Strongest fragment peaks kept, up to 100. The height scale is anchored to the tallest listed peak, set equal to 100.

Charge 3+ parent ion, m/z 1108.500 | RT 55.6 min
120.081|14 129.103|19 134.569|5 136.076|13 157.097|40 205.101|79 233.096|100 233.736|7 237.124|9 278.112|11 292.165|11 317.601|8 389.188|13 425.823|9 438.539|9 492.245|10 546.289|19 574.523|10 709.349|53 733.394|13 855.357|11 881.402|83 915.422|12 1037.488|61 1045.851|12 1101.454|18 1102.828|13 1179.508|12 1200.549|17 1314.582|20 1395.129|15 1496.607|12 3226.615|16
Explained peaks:
y5 546.289
y6 +Y 709.349
y8 +GD 881.402
y10 +GV 1037.488
y11 +Y 1200.549
y12 +N 1314.582
b2 +TM 233.096
b4 +VG 389.188
a2 205.101
parent-NH3+++ 1102.828
int. VG-CO 129.103
int. VG 157.097
int. YN 278.112
int. YK 292.165
int. LTYN 492.245
F immonium 120.081
Y immonium 136.076
Best hit: TMVGFGPEDDHFVAELTYNYGVGDYKLGND
Assignment confidence: high, 90%
Close rivals: n/a
Monoisotopic mass: 3322.4765 Da; Cleavages seen: 8 of 29; Source protein: Glyoxalase domain-containing protein 4 (GLOD4, Q9HC38); Taxon: Homo sapiens; Neutral mass: 3322.478 Da

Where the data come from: Origin (species): Homo sapiens. Tandem mass spectra were obtained by HCD.